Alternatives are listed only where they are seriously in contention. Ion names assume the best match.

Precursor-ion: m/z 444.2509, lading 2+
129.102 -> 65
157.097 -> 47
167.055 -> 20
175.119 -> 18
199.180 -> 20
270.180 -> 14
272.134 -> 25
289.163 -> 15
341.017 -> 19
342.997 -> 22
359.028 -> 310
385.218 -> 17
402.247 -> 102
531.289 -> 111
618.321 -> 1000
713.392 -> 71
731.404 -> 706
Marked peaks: 175.119 (y1 +R) | 289.163 (y2 +N) | 402.247 (y3 +I) | 531.289 (y4 +E) | 618.321 (y5 +S) | 731.404 (y6 +I) | 157.097 (b1 +(+43.01)-I) | 270.180 (b2 +I) | 272.134 (y2-NH3) | 385.218 (y3-NH3) | 129.102 (a1)
Peptide call: (+43.01)-IISEINR [0.85]; alternatively something else [0.15]
PTMs: carbamylation on the N-terminus; Elemental formula: C37H66N12O13; Calculated monoisotopic mass: 886.4872 Da; Precursor mass error: +0.0 ppm; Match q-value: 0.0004; Source protein: EMILIN-1 (EMILIN1, Q9Y6C2); Position in protein: 685-691; Neutral mass: 886.487 Da; Residues whose order the peaks leave open: none

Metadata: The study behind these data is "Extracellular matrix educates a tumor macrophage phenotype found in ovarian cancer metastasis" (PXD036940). The sample is from Homo sapiens. Decellularized tissue sections; ECM enriched, solubilized in 8 M urea, reduced, alkylated, Lys-C and trypsin digested; label-free nanoUPLC-MS/MS (Orbitrap), Mascot search. Experimental condition: clinical group: ovarian cancer metastasis; extract: ECM enrichment, urea solubilization, trypsin digest. The protein sample was treated with trypsin for digestion. Instrument: Q Exactive.